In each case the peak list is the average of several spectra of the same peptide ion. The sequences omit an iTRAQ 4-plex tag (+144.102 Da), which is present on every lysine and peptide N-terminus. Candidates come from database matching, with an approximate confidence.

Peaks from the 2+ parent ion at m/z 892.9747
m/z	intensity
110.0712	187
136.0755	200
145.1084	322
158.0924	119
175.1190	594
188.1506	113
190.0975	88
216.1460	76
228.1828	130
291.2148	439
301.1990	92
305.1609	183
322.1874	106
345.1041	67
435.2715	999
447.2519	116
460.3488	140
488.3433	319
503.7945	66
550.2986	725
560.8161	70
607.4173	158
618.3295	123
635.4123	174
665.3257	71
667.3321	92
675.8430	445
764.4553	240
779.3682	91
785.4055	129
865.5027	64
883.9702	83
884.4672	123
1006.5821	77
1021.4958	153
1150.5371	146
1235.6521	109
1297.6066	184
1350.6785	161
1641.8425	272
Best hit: AKFEELNDDLFR
Match confidence: confident
Other candidates: none in contention
Formula: C75[13C]6H125N19[15N]2O24 | Calculated monoisotopic mass: 1783.9348 Da | Share of listed intensity explained: 80%
Explained peaks: 145.1084 = intact tag; 158.0924 = y(1)-NH3+; 175.1190 = y(1)+; 188.1506 = a(1)+; 216.1460 = b(1)+; 305.1609 = y(2)-NH3+; 322.1874 = y(2)+; 345.1041 = int(NDD); 435.2715 = y(3)+; 460.3488 = a(2)+; 488.3433 = b(2)+; 503.7945 = b(6)++; 550.2986 = y(4)+; 560.8161 = b(7)++; 607.4173 = a(3)+; 618.3295 = b(8)++; 635.4123 = b(3)+; 665.3257 = y(5)+; 667.3321 = b(9)-NH3++; 675.8430 = b(9)++; 764.4553 = b(4)+; 779.3682 = y(6)+; 785.4055 = y(11)++; 883.9702 = precursor-H2O++; 884.4672 = precursor-NH3++; 1006.5821 = b(6)+; 1021.4958 = y(8)+; 1150.5371 = y(9)+; 1235.6521 = b(8)+; 1297.6066 = y(10)+; 1350.6785 = b(9)+

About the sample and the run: Sample species: Plasmodium falciparum. Fragmented by HCD.